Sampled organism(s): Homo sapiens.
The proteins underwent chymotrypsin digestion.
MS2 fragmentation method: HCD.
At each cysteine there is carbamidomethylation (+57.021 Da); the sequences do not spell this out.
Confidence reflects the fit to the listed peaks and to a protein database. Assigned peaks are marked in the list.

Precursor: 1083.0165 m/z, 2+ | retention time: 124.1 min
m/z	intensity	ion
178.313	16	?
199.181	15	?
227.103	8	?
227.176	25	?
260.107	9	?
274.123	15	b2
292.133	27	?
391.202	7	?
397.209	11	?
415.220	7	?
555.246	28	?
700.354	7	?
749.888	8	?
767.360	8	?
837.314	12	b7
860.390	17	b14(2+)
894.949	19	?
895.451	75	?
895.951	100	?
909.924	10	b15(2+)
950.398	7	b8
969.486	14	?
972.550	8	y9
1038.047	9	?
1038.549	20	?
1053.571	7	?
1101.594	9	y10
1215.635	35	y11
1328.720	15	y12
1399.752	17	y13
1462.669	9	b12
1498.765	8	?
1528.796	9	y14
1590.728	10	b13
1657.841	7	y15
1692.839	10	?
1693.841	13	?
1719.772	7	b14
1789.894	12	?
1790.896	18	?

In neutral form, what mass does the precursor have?
Applying (m/z − 1.00728) × 2 yields 2164.018 Da.

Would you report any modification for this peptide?
Yes, namely oxidation on M4.

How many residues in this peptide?
It contains 19 residues.

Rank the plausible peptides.
LCSM(+15.99)EEAINERIQEVAGSL
Assignment confidence: 0.99
Other candidates: -

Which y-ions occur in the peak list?
y9, y10, y11, y12, y13, y14 and y15.

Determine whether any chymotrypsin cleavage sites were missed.
The sequence shows 1: after L1.

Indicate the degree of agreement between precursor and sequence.
Expected m/z 1083.0143; deviation +2.0 ppm.

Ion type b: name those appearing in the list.
b2, b7, b8, b12, b13, b14 and b15.